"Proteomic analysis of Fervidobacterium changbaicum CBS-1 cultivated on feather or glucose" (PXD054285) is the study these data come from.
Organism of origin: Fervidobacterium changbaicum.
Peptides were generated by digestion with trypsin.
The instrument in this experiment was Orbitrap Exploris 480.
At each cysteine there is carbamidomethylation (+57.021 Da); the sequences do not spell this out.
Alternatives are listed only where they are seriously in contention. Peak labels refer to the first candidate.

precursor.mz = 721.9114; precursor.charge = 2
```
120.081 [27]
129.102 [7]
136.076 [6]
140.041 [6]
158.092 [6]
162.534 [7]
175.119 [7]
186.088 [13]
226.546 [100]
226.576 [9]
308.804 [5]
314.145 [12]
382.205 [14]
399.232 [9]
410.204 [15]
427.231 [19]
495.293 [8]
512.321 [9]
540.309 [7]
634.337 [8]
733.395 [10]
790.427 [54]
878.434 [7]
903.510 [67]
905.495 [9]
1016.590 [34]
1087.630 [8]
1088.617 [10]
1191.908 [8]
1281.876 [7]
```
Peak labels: y1 (175.12); y6 (634.34); y7 (733.40); y8 (790.43); y9 (903.51); y10 (1016.59); y11 (1087.63); b5 (427.23); b6 (540.31); y1-NH3 (158.09); y4-NH3 (399.23); b5-NH3 (410.20); a6 (512.32); int. AN (186.09); int. GANA (314.15)
First choice: LGANAILGVSMAVAR
Posterior probability: 99%
PTMs: none
Formula: C62H111N19O18S
Error: +0.5 ppm
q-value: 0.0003
Protein: Enolase (eno, A0ABX5QSN3)
Protein positions: 107-121
Species: Fervidobacterium changbaicum
Measured neutral mass: 1441.808 Da